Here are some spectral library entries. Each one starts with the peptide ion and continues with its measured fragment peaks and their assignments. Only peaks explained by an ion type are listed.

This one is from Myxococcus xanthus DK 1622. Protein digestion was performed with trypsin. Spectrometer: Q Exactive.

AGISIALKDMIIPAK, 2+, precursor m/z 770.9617
129.102:19 [y1-18]
130.087:11 [y1-17]
147.113:34 [y1]
201.123:6 [y2-17]
218.149:14 [y2]
297.192:6 [y3-18]
311.171:22 [b4-18]
315.203:100 [y3]
329.182:12 [b4]
360.157:3 [internal DMI]
414.267:7 [a5]
424.255:6 [b5-18]
428.286:9 [y4]
442.271:2 [b5]
513.304:7 [b6]
650.388:6 [y12^2+]
787.438:7 [y7]
869.501:7 [b9]
915.525:8 [y8]
1000.539:8 [b10]
1028.601:6 [y9]
1099.655:15 [y10]
1113.636:16 [b11]
1226.708:8 [b12]
1299.753:3 [y12]
Estimated probability: 0.99

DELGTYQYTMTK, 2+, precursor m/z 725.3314
101.071:6 [Q immonium]
102.055:9 [E immonium]
129.102:11 [y1-18]
130.086:5 [y1-17]
136.076:14 [Y immonium]
147.113:10 [y1]
217.082:64 [a2]
245.077:100 [b2]
248.161:16 [y2]
300.155:4 [internal ELG]
358.162:7 [b3]
375.167:5 [internal TYQ-18]
379.201:11 [y3]
393.177:4 [internal TYQ]
415.181:4 [b4]
480.251:15 [y4]
594.291:5 [y10-18^2+]
643.309:15 [y5]
716.334:7 [p-18^2+]
754.339:6 [y6-17]
1035.476:12 [y8]
1074.490:11 [y9-18]
1092.502:41 [y9]
1205.578:7 [y10]
Estimated probability: 0.99

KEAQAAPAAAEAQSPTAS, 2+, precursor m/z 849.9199
171.113:15 [internal PT-28]
173.092:8 [internal TA]
181.097:18 [internal PT-18]
185.092:4 [internal SP]
199.108:28 [internal PT]
200.104:7 [internal AQ]
240.134:7 [b2-18]
252.134:22 [internal PTA-18]
268.129:9 [internal SPT-18]
270.146:9 [internal PTA]
278.136:5 [y3]
286.140:8 [internal SPT]
311.171:9 [b3-18]
357.177:23 [y4-18]
375.187:100 [y4]
440.215:8 [b4-17]
444.207:5 [y5-18]
462.219:34 [y5]
511.250:9 [b5-17]
519.763:9 [b11^2+]
528.281:7 [b5]
555.284:5 [b12^2+]
582.291:6 [b6-17]
599.313:50 [b6]
678.354:63 [b7-18]
838.436:17 [b9]
909.477:24 [b10]
1038.520:17 [b11]
1109.560:10 [b12]
1237.625:25 [b13]
1306.621:5 [b14-18]
1307.625:6 [b14-17]
1324.642:41 [b14]
Estimated probability: 0.99

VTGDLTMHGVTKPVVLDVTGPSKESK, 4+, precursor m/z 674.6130
185.165:16 [internal VL-28]
197.128:32 [internal PV]
201.124:81 [b2]
213.160:13 [internal VL]
230.150:13 [a3]
234.145:45 [y2]
240.132:12 [b3-18]
274.102:26 [internal TGD]
296.198:15 [internal PVV]
338.184:10 [y6^2+]
363.187:16 [y3]
387.190:13 [internal TGDL]
417.219:10 [y8^2+]
524.311:13 [internal PVVLD]
580.808:10 [y11^2+]
630.338:11 [y12^2+]
660.035:13 [y19^3+]
660.346:10 [b13-18^2+]
728.413:22 [y14^2+]
732.390:61 [y7]
737.389:10 [y21^3+]
832.446:57 [y24^3+]
833.440:100 [y8]
866.128:50 [y25^3+]
873.963:10 [b17-17^2+]
882.474:14 [b17^2+]
912.421:23 [b9]
921.022:21 [y18^2+]
932.505:29 [y9]
989.549:23 [y19^2+]
1047.532:52 [y10]
1160.616:44 [y11]
1259.690:20 [y12]
1455.802:16 [y14]
Estimated probability: 0.99

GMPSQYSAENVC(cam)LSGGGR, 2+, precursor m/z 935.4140
136.076:3 [Y immonium]
157.097:11 [internal PS-28]
161.074:7 [a2]
167.081:6 [internal PS-18]
175.119:6 [y1]
185.092:20 [internal PS]
189.069:5 [b2]
216.099:6 [internal SQ]
232.141:3 [y2]
289.162:4 [y3]
292.130:3 [internal QY]
295.140:50 [internal PSQ-18]
313.150:63 [internal PSQ]
346.182:19 [y4]
433.216:44 [y5]
476.215:22 [internal PSQY]
483.206:5 [b5-18]
501.214:10 [b5]
546.301:11 [y6]
563.250:5 [internal PSQYS]
664.272:5 [b6]
706.330:56 [y7]
740.333:6 [y14-18^2+]
805.398:25 [y8]
832.378:12 [y16-18^2+]
841.379:35 [y16^2+]
919.439:40 [y9]
1048.481:34 [y10]
1119.517:48 [y11]
1206.553:100 [y12]
1369.617:74 [y13]
1497.682:15 [y14]
1584.719:18 [y15]
1681.767:11 [y16]
Estimated probability: 0.99

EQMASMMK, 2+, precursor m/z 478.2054
84.045:97 [E-18 immonium]
84.082:58 [K-17 immonium]
101.071:39 [Q immonium]
102.056:50 [a1]
104.053:100 [M immonium]
129.102:86 [y1-18]
130.086:41 [y1-17]
147.113:99 [y1]
240.098:75 [b2-18]
258.109:11 [b2]
272.107:9 [internal MAS-18]
278.153:41 [y2]
290.117:23 [internal MAS]
371.139:25 [b3-18]
409.193:12 [y3]
496.223:43 [y4]
567.262:63 [y5]
698.301:40 [y6]
Estimated probability: 0.99